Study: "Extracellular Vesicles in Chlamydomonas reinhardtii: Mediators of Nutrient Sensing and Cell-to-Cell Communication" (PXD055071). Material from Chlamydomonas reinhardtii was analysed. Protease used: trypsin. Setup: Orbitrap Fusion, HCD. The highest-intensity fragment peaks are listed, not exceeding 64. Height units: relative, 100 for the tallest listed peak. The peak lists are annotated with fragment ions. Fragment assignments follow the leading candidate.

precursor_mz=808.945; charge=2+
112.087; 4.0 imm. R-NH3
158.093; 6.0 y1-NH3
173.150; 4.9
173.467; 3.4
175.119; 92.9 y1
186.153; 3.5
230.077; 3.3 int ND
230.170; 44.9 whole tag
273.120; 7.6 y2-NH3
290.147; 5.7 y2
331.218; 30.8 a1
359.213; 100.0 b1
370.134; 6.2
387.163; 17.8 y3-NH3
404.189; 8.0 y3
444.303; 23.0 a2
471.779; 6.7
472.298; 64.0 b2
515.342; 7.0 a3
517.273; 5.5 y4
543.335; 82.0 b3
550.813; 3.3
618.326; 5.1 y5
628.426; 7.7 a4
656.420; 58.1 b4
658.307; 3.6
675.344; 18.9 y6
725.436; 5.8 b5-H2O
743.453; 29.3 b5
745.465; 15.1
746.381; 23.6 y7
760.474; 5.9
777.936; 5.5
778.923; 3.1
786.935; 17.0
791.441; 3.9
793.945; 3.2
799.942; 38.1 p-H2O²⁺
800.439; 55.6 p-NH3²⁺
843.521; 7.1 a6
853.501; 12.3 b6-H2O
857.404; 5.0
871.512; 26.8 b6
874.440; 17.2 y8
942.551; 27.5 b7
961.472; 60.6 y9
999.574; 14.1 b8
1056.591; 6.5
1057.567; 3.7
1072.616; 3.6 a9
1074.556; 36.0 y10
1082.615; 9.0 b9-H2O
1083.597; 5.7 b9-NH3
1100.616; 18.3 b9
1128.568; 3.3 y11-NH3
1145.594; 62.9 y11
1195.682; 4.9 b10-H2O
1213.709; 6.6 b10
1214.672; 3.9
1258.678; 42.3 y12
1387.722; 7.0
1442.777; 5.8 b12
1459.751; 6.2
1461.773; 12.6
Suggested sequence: [+229.1629]-EIALSQAGTINDR (99%)
Mods: a TMT 6/10/11-plex tag on the N-terminus | Chemical formula: C65[13C]4H118N19[15N]O24 | Explained intensity: 90% | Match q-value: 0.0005 | Measured neutral mass: 1615.875 Da